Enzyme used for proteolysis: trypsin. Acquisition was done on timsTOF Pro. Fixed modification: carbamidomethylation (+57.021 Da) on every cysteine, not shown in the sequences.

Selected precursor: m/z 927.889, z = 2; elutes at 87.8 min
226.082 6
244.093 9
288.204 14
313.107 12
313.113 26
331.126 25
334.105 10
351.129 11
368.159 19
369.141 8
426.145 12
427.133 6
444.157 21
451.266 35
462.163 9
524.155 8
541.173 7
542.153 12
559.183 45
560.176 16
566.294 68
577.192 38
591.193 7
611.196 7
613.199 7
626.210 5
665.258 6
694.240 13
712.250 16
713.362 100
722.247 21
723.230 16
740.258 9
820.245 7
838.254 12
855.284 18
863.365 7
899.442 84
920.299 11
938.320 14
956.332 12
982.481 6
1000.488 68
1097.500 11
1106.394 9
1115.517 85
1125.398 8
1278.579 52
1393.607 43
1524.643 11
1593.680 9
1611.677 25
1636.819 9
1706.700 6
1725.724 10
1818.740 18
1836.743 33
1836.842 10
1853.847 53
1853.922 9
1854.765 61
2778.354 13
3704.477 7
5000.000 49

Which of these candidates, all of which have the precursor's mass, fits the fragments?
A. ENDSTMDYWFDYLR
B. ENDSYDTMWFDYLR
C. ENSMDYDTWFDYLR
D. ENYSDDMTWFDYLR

Candidate C.

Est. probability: 0.99
Peak identities:
  226.082 b(2)-H2O
  244.093 b(2)
  288.204 y(2)
  313.113 b(3)-H2O
  331.126 b(3)
  334.105 int SMD
  444.157 b(4)-H2O
  451.266 y(3)
  462.163 b(4)
  559.183 b(5)-H2O
  566.294 y(4)
  577.192 b(5)
  713.362 y(5)
  722.247 b(6)-H2O
  723.230 b(6)-NH3
  740.258 b(6)
  838.254 b(7)-NH3
  855.284 b(7)
  863.365 y(13)++
  899.442 y(6)
  938.320 b(8)-H2O
  956.332 b(8)
  982.481 y(7)-H2O
  1000.488 y(7)
  1097.500 y(8)-H2O
  1115.517 y(8)
  1278.579 y(9)
  1393.607 y(10)
  1524.643 y(11)
  1593.680 y(12)-H2O
  1611.677 y(12)
  1725.724 y(13)
  1854.765 prec